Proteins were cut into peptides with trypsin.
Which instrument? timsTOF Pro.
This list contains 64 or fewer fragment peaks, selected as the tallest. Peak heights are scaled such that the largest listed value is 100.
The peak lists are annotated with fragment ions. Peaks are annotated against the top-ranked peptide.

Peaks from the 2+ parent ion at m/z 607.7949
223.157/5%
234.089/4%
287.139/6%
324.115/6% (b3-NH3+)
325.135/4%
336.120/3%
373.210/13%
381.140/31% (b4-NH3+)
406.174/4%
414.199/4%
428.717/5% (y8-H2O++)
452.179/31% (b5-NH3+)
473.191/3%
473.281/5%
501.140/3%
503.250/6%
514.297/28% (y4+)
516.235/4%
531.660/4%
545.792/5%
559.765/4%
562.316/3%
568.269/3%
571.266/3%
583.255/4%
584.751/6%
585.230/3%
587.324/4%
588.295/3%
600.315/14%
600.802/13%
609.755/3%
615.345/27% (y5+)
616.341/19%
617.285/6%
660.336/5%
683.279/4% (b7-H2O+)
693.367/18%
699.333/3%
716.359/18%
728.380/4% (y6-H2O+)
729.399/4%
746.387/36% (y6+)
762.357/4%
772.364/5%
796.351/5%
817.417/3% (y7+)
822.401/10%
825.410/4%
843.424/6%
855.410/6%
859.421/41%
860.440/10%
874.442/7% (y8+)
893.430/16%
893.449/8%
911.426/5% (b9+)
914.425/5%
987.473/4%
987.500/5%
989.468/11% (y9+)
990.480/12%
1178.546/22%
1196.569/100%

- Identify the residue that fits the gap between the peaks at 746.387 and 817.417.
  They sit 71.030 apart, and that matches alanine (A) (residue mass 71.037).

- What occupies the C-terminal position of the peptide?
  R, arginine.

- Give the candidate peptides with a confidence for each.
  QPDGAMTPIER 0.99

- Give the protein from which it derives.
  histidine kinase (CCNA_02853, A0A0H3CAV5), residues 93 to 103.